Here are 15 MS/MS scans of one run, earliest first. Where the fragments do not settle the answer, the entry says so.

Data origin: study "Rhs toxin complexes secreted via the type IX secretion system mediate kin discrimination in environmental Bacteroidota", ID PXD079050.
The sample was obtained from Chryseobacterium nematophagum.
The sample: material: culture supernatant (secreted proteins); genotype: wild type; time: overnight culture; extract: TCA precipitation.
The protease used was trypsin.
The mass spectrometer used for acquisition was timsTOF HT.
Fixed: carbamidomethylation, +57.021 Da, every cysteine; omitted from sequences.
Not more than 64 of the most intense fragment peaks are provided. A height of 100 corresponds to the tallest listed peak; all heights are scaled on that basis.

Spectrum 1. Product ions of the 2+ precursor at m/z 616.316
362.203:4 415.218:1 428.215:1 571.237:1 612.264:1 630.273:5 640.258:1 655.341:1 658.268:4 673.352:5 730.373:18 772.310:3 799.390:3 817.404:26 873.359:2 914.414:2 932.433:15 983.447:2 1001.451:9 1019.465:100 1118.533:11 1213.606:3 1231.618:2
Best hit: IVSDSGET(-18.01)VNTK (tentative); or IVSDSGE(-18.01)TVNTK (speculative)
The site of the modification is ambiguous.
Observed mass: 1230.617 Da
Assigned peaks (first sequence):
362.203  y3+
415.218  b4+
655.341  y6-H2O+
673.352  y6+
730.373  y7+
799.390  y8-H2O+
817.404  y8+
914.414  y9-H2O+
932.433  y9+
1001.451  y10-H2O+
1019.465  y10+
1118.533  y11+
1231.618  precursor+

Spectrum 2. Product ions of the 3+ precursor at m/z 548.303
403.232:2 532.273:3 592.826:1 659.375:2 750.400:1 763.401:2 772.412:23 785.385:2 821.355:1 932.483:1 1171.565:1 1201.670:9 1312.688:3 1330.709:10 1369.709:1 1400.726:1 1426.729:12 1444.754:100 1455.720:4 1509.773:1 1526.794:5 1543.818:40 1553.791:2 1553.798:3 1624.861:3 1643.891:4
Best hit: VVNQ(+0.98)IRGTNKQ(+0.98)EVR (fair); or VVN(+0.98)QIRGTNKQ(+0.98)EVR (speculative); or VVNQ(+0.98)IRGTN(+0.98)KQEVR (speculative)
The site of the modification is ambiguous.
From protein: T9SS C-terminal target domain-containing protein (D1632_04965, A0A3M7LFJ5); Observed mass: 1641.887 Da
Assigned peaks (first sequence):
403.232  y3+
532.273  y4+
592.826  y10-NH3++
763.401  y13-H2O++
772.412  y13++
932.483  y8+
1201.670  y10+
1312.688  y11-H2O+
1330.709  y11+
1369.709  b12+
1426.729  y12-H2O+
1444.754  y12+
1526.794  y13-NH3+
1543.818  y13+

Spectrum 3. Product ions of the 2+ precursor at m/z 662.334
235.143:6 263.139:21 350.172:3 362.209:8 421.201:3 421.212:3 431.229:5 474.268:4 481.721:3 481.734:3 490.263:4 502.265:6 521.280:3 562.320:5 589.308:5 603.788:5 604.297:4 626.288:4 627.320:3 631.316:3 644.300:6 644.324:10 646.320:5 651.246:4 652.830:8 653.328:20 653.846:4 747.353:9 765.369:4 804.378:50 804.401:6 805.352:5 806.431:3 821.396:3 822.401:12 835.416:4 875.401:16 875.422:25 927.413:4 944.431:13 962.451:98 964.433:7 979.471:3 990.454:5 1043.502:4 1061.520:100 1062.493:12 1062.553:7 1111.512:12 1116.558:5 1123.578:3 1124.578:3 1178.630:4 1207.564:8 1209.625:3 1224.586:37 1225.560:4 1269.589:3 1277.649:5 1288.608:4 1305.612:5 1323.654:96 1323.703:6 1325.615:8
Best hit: unidentified
Observed mass: 1322.653 Da

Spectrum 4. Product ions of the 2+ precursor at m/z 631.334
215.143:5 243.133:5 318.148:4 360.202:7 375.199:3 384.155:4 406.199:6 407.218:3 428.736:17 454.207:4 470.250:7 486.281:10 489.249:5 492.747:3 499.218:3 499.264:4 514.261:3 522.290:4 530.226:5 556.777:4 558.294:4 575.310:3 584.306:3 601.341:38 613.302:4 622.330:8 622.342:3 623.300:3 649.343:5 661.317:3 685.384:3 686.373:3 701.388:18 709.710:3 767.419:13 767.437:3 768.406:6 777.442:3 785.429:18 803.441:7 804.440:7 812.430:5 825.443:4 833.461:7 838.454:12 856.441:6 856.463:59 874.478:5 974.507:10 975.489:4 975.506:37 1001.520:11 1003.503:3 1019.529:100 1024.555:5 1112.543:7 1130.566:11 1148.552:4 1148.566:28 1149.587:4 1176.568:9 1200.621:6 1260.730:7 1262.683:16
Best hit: LEYATT(-18.01)LQNAR (tentative); or LEYAT(-18.01)TLQNAR (tentative)
The site of the modification is ambiguous.
From protein: Thiol-activated cytolysin (D1632_04090, A0A3M7LEM4); Observed mass: 1260.653 Da
Assigned peaks (first sequence):
215.143  a2+
243.133  b2+
360.202  y3+
406.199  b3+
428.736  y8++
470.250  y4-H2O+
584.306  y5-NH3+
601.341  y5+
622.330  precursor-H2O++
661.317  b6+
767.419  y7-H2O+
768.406  y7-NH3+
785.429  y7+
838.454  y8-H2O+
856.463  y8+
1001.520  y9-H2O+
1019.529  y9+
1130.566  y10-H2O+
1148.566  y10+

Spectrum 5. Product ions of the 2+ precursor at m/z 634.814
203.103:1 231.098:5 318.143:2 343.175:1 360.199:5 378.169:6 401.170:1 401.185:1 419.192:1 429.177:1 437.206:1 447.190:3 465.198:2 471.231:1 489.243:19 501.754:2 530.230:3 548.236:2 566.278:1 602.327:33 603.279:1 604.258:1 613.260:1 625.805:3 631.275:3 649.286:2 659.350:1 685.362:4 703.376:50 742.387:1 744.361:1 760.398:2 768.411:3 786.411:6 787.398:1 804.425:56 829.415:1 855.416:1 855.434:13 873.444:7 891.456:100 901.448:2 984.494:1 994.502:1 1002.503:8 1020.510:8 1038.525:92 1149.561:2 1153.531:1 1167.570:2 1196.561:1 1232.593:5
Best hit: TEFSTTLQ(+0.98)NAR (firm)
PTMs: deamidation on Q8; Calculated mass: 1267.6044 Da; Observed mass: 1267.613 Da
Assigned peaks:
203.103  a2+
231.098  b2+
343.175  y3-NH3+
360.199  y3+
378.169  b3+
437.206  a4+
447.190  b4-H2O+
465.198  b4+
471.231  y4-H2O+
489.243  y4+
548.236  b5-H2O+
602.327  y5+
625.805  precursor-H2O++
649.286  b6-H2O+
685.362  y6-H2O+
703.376  y6+
786.411  y7-H2O+
787.398  y7-NH3+
804.425  y7+
873.444  y8-H2O+
891.456  y8+
1020.510  y9-H2O+
1038.525  y9+
1149.561  y10-H2O+
1167.570  y10+

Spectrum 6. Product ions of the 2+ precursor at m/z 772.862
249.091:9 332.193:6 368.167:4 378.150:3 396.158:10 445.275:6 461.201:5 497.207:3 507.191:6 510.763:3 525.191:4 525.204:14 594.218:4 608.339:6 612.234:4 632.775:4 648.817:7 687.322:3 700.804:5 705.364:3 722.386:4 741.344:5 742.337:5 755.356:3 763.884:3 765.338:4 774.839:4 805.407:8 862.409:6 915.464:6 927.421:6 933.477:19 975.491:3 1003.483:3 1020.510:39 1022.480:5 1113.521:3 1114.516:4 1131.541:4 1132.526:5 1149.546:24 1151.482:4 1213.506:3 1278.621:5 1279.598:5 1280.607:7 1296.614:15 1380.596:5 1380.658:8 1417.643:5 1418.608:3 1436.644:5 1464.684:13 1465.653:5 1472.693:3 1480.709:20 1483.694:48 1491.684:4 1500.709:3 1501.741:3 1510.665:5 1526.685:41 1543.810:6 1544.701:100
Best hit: M(+15.99)TFESQT(-18.01)NYLNAK (good)
PTMs: oxidation on M1 and dehydration on T7; Calculated mass: 1543.6977 Da; Observed mass: 1543.709 Da
Assigned peaks:
249.091  b2+
332.193  y3+
368.167  a3+
378.150  b3-H2O+
396.158  b3+
445.275  y4+
461.201  b4-CH4SO+
497.207  a4+
507.191  b4-H2O+
510.763  y9++
525.204  b4+
594.218  b5-H2O+
608.339  y5+
612.234  b5+
648.817  y11++
705.364  y6-NH3+
722.386  y6+
805.407  y7+
915.464  y8-H2O+
933.477  y8+
1003.483  y9-NH3+
1020.510  y9+
1131.541  y10-H2O+
1132.526  y10-NH3+
1149.546  y10+
1213.506  b10+
1278.621  y11-H2O+
1279.598  y11-NH3+
1280.607  y11-NH3+ iso1
1296.614  y11+
1380.596  b12-H2O+
1380.658  y12-NH3+
1544.701  precursor+

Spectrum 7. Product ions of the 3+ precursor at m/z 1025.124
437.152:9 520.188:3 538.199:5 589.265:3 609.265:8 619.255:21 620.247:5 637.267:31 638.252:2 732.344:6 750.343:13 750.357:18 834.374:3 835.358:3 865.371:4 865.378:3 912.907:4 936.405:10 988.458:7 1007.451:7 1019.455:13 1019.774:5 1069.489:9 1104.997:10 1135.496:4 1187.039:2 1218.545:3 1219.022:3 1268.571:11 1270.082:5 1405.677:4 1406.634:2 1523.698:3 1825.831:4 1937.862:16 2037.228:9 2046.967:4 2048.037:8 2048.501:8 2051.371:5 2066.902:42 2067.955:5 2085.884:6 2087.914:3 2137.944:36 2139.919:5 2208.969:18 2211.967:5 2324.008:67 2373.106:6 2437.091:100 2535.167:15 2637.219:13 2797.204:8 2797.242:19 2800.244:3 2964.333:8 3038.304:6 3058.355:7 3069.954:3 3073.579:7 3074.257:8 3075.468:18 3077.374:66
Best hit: FECTVIDAAQN(+0.98)GVM(+15.99)DSSSRPNADDSTLR (speculative); or FECTVIDAAQ(+0.98)NGVM(+15.99)DSSSRPNADDSTLR (speculative)
The site of the modification is ambiguous.
Observed mass: 3072.350 Da
Assigned peaks (first sequence):
437.152  b3+
520.188  b4-H2O+
538.199  b4+
619.255  b5-H2O+
637.267  b5+
732.344  b6-H2O+
750.343  b6+
834.374  y15++
865.378  b7+
936.405  b8+
988.458  y9+
1007.451  b9+
1019.455  precursor-NH3+++
1069.489  y20++
1104.997  y21++
1135.496  b10+
1268.571  y24++
1405.677  y13+
1406.634  b13+
2066.902  y19+
2085.884  b19+
2137.944  y20+
2208.969  y21+
2324.008  y22+
2373.106  y23-CH4SO+
2437.091  y23+
2637.219  y25+
2797.242  y26+

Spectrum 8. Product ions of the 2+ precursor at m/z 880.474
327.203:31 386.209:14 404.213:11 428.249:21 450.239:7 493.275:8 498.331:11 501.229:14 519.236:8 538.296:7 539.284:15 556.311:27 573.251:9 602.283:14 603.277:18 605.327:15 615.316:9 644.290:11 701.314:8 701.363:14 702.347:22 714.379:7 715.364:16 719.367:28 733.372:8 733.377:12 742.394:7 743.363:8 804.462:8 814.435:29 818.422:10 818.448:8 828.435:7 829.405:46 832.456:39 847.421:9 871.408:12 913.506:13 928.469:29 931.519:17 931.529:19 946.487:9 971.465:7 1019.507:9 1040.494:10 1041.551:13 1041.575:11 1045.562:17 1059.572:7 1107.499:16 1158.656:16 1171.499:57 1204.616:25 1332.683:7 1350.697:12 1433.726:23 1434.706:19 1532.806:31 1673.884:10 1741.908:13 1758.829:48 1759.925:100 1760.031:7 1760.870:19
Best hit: NLVTGAYLVNIT(-18.01)DEAGK (tentative); or NLVTGAYLVNITD(-18.01)EAGK (speculative); or NLVTGAYLVNITDE(-18.01)AGK (speculative)
The site of the modification is ambiguous.
From protein: T9SS C-terminal target domain-containing protein (D1632_00030, A0A3M7LGI3); Observed mass: 1758.933 Da
Assigned peaks (first sequence):
327.203  b3+
386.209  y4-H2O+
404.213  y4+
428.249  b4+
501.229  y5-H2O+
519.236  y5+
538.296  b6-H2O+
539.284  b6-NH3+
556.311  b6+
602.283  y6+
701.363  b7-H2O+
702.347  b7-NH3+
715.364  y7+
719.367  b7+
804.462  a8+
814.435  b8-H2O+
829.405  y8+
832.456  b8+
913.506  b9-H2O+
928.469  y9+
931.529  b9+
1041.551  y10+
1045.562  b10+
1158.656  b11+
1204.616  y11+
1332.683  y13+
1433.726  y14+
1532.806  y15+
1759.925  precursor+

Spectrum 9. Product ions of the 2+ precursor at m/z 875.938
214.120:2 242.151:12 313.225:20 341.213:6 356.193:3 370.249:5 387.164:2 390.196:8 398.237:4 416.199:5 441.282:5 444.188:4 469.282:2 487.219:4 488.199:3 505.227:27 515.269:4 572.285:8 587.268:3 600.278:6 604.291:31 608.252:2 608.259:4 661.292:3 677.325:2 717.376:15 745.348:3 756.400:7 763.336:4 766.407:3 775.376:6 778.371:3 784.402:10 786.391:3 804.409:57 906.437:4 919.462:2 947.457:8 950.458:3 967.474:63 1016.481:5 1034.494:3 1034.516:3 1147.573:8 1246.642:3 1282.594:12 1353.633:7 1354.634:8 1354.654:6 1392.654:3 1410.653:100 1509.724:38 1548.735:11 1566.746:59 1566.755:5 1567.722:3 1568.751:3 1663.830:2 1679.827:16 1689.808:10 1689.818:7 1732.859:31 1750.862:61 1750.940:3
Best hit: ALGVGAD(-18.01)AFYSLVDNEK (good)
PTMs: dehydration on D7; Calculated mass: 1749.8574 Da; From protein: T9SS C-terminal target domain-containing protein (D1632_04965, A0A3M7LFJ5); Observed mass: 1749.861 Da
Assigned peaks:
214.120  int. GVG
242.151  b3+
313.225  a4+
341.213  b4+
387.164  int. AD(-18.01)AF
390.196  y3+
398.237  b5+
441.282  a6+
469.282  b6+
487.219  y4-H2O+
488.199  y4-NH3+
505.227  y4+
587.268  y5-NH3+
604.291  y5+
677.325  y12++
717.376  y6+
756.400  a9+
775.376  y15-NH3++
784.402  b9+
786.391  y7-H2O+
804.409  y7+
919.462  a10+
947.457  b10+
950.458  y8-NH3+
967.474  y8+
1016.481  b11-H2O+
1034.494  b11+
1147.573  b12+
1246.642  b13+
1282.594  y11+
1353.633  y12+
1354.634  y12+ iso1
1392.654  y13-H2O+
1410.653  y13+
1509.724  y14+
1548.735  y15-H2O+
1566.746  y15+
1679.827  y16+
1750.862  precursor+

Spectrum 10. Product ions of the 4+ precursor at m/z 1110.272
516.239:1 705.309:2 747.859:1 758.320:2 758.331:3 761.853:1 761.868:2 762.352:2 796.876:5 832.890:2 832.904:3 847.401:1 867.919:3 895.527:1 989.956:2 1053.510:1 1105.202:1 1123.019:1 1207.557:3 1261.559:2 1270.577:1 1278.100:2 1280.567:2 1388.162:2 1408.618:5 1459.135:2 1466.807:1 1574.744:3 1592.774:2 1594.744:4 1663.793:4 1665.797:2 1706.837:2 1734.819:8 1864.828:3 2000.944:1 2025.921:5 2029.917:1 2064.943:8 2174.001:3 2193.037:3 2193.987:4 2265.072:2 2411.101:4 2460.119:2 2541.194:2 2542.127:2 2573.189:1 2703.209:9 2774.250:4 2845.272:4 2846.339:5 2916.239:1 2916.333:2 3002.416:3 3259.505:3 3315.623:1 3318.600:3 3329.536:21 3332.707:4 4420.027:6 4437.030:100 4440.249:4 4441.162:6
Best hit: RPN(+0.98)GYNQSNFTQIAAAYEFAQSIGDYSTNSPNHHGTPPQR as its M+1 isotope (good)
PTMs: deamidation on N3; Calculated mass: 4436.0231 Da; Observed mass: 4437.059 Da (M+1 peak)
Assigned peaks:
796.876  b14++
847.401  y23+++
867.919  b16++
1123.019  b20++
1261.559  b34+++
1270.577  y23++
1278.100  b23-H2O++
1280.567  b11+
1408.618  b12+
1574.744  b14-H2O+
1592.774  b14+
1663.793  b15+
1734.819  b16+
1864.828  y17+
2025.921  y37-H2O++
2064.943  y19+
2174.001  b19+
2193.037  y20+
2411.101  y22+
2460.119  b22+
2573.189  b23+
2703.209  y24+
2774.250  y25+
2845.272  y26+
2916.333  y27+
4437.030  precursor+

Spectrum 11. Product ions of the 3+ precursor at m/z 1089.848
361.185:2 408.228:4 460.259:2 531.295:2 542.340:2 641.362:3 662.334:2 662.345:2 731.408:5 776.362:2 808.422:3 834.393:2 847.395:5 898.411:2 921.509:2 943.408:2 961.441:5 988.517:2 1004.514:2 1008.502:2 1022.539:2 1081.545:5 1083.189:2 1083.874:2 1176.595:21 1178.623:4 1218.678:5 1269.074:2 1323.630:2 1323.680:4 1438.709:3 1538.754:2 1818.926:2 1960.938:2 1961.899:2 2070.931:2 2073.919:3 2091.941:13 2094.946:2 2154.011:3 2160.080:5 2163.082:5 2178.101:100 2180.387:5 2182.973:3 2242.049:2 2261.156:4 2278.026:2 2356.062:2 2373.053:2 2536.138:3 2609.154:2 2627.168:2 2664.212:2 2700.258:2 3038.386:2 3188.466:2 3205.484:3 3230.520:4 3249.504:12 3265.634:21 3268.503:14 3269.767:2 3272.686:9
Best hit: VQTALQSM(+15.99)LNGFYDSGTN(+0.98)FPANYSIDIQR (tentative); or VQTALQSM(+15.99)LN(+0.98)GFYDSGTNFPANYSIDIQR (tentative)
The site of the modification is ambiguous.
Observed mass: 3266.522 Da
Assigned peaks (first sequence):
531.295  y4+
641.362  b6+
662.334  y11++
731.408  y6+
988.517  b9+
1008.502  y8+
1176.595  y10+
1323.680  y11+
1438.709  y12+
1961.899  y17+
2073.919  b19-H2O+
2091.941  b19+
2242.049  b21-H2O+
2356.062  b22-H2O+
2609.154  y23-H2O+
2627.168  y23+

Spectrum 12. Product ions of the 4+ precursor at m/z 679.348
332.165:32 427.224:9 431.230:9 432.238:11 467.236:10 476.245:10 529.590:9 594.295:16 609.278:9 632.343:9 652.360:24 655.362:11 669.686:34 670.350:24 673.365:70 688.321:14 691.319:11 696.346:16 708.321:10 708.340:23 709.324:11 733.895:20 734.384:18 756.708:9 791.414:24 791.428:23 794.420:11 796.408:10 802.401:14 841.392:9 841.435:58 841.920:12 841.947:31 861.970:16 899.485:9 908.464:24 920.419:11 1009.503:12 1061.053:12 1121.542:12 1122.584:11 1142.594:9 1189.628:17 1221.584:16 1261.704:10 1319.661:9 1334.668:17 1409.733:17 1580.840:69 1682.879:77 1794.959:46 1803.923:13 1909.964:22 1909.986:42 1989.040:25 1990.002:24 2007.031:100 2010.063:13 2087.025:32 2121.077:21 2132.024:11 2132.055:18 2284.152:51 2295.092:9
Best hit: TMVVYNPDITNYIVRFDPN(+0.98)WKK (good)
PTMs: deamidation on N19; Calculated mass: 2713.3574 Da; Observed mass: 2713.363 Da
Assigned peaks:
332.165  b3+
431.230  b4+
594.295  b5+
652.360  y10++
669.686  y16+++
673.365  y5+
691.319  b6-NH3+
708.340  b6+
733.895  y11++
841.435  y13++
920.419  b8+
1061.053  y17++
1142.594  y18++
1580.840  y12+
1794.959  y14+
1909.964  b16-NH3+
1909.986  y15+
1989.040  y16-H2O+
1990.002  y16-NH3+
2007.031  y16+
2121.077  y17+
2284.152  y18+

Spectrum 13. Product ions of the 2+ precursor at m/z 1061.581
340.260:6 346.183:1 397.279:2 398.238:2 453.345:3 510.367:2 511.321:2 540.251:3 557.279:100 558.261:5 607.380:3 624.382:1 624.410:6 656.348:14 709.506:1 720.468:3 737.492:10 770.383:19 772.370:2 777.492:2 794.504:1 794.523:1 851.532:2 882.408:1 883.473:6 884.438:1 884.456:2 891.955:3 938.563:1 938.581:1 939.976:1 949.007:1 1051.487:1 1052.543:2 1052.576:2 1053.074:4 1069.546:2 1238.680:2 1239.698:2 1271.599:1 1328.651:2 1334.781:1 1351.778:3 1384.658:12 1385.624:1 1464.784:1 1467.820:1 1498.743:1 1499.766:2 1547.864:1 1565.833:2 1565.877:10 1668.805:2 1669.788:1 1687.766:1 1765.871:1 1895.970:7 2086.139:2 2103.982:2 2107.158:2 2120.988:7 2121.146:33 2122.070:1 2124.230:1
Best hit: IIILGNLGGSN(+0.98)WINVPNNGR (good)
PTMs: deamidation on N11; Calculated mass: 2121.1331 Da; Observed mass: 2121.147 Da
Assigned peaks:
340.260  b3+
346.183  y3+
397.279  int. IILG
398.238  int. ILGN
453.345  b4+
510.367  b5+
540.251  y5-NH3+
557.279  y5+
607.380  b6-NH3+
624.410  b6+
656.348  y6+
720.468  b7-NH3+
737.492  b7+
770.383  y7+
777.492  b8-NH3+
794.504  b8+
851.532  b9+
883.473  y8+
891.955  y17++
938.563  b10+
939.976  y18-NH3++
1052.543  y9-NH3+
1052.576  precursor-H2O++
1053.074  precursor-NH3++
1069.546  y9+
1271.599  y11+
1328.651  y12+
1498.743  y14+
1547.864  b15-H2O+
1565.877  b15+
1669.788  y16+
1765.871  y17-NH3+
1895.970  y18+

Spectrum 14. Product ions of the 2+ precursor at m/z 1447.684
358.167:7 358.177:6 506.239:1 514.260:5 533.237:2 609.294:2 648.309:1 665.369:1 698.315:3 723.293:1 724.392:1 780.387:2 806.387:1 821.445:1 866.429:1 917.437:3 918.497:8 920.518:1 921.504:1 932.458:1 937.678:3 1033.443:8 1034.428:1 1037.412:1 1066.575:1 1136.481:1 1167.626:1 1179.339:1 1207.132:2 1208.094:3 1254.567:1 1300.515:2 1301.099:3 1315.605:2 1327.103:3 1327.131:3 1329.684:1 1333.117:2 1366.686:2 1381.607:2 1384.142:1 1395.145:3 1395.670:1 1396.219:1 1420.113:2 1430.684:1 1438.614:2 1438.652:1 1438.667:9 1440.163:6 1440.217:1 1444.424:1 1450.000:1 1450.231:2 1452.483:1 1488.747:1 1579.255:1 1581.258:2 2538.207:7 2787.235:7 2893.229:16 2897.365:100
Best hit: KNN(+0.98)GVCIMDFAEANYTFPVINSNFK (fair); or KN(+0.98)NGVCIMDFAEANYTFPVINSNFK (speculative)
The site of the modification is ambiguous.
Observed mass: 2893.353 Da
Assigned peaks (first sequence):
358.177  b3+
514.260  b5+
609.294  y5+
821.445  y7+
918.497  y8+
1033.443  b9+
1301.099  b23++
1329.684  y11+
1438.667  precursor-H2O++

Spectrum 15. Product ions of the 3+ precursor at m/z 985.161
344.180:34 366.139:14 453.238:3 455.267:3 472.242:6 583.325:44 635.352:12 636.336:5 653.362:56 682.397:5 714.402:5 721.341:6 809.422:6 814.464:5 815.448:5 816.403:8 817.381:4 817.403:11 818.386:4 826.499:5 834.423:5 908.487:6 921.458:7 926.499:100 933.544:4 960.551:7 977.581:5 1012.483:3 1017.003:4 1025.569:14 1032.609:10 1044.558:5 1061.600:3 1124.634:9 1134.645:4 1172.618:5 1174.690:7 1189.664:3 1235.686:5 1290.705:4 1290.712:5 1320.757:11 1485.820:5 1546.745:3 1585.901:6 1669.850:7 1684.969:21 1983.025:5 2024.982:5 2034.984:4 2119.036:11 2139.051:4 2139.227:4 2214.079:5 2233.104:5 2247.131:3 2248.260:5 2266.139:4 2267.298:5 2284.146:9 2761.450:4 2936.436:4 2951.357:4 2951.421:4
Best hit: no peptide assigned
Observed mass: 2952.461 Da